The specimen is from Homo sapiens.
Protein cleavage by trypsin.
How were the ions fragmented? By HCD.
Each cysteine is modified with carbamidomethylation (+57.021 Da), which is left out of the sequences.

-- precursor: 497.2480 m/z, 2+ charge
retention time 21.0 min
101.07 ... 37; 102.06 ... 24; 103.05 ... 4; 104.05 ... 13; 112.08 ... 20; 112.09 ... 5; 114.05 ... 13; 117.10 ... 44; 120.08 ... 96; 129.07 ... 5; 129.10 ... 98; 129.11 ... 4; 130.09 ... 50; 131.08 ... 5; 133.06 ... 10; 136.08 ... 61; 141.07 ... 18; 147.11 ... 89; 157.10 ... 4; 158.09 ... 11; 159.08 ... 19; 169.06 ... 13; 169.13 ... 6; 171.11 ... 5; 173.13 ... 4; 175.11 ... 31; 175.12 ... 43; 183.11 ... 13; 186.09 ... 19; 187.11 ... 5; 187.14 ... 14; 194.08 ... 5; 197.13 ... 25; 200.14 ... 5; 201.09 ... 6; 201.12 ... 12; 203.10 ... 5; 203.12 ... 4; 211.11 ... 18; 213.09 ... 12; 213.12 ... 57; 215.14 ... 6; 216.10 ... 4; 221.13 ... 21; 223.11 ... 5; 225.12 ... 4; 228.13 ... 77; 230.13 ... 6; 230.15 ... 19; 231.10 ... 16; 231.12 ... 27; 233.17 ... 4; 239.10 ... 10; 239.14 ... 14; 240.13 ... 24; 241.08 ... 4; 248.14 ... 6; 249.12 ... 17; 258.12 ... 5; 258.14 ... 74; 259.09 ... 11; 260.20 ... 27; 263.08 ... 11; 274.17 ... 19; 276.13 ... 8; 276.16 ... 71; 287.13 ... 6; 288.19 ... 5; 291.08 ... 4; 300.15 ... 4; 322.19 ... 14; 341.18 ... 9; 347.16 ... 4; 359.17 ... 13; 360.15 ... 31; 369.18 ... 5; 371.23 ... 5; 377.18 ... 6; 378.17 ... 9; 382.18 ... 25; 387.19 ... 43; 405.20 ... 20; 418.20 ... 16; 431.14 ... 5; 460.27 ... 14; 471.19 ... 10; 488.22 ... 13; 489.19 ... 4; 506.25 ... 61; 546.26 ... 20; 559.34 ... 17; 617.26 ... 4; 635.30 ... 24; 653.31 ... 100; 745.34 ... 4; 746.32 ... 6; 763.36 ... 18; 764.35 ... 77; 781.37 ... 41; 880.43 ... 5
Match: [Acetyl]-AVQFTEEK
Confidence: 99%
Chemical formula: C44H68N10O16 | Monoisotopic mass: 992.4815 Da | Share of listed intensity explained: 59%
Annotated peaks: [(101.07, "immonium Q"), (102.06, "immonium E"), (114.05, "b1"), (120.08, "immonium F"), (129.10, "y1-H2O"), (130.09, "y1-NH3"), (147.11, "y1"), (200.14, "internal-VQ-CO"), (203.10, "internal-TE-CO"), (213.09, "internal-TE-H2O"), (213.12, "b2"), (221.13, "internal-FT-CO"), (228.13, "internal-VQ"), (231.10, "internal-TE"), (241.08, "internal-EE-H2O"), (249.12, "internal-FT"), (258.14, "y2-H2O"), (259.09, "internal-EE"), (276.16, "y2"), (341.18, "b3"), (378.17, "internal-FTE"), (382.18, "y6-H2O^2"), (387.19, "y3-H2O"), (405.20, "y3"), (506.25, "y4"), (635.30, "y5-H2O"), (653.31, "y5"), (763.36, "y6-H2O"), (764.35, "y6-NH3"), (781.37, "y6"), (880.43, "y7")]